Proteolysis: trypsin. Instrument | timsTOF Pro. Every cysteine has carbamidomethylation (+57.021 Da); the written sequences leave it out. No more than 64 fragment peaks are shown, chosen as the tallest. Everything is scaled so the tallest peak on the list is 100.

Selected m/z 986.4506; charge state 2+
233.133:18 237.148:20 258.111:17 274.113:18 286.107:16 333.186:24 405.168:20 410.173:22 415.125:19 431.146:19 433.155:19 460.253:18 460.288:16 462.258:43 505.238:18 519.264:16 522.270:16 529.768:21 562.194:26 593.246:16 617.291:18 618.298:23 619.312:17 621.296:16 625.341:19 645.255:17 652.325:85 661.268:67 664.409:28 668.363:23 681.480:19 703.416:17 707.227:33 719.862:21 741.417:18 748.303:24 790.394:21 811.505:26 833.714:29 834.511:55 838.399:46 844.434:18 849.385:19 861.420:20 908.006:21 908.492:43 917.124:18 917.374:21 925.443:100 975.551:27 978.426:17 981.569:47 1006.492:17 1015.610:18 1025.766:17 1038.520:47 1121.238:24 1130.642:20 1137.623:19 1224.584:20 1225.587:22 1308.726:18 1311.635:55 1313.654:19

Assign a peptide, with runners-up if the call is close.
(ac)-SSSEEVSWISWFCGLR
P(correct): 0.99

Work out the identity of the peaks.
286.107 -> b3-H2O; 433.155 -> b4; 562.194 -> b5; 652.325 -> y5; 661.268 -> b6; 748.303 -> b7; 838.399 -> y6; 925.443 -> y7; 1038.520 -> y8; 1224.584 -> y9; 1225.587 -> y9 isotope; 1311.635 -> y10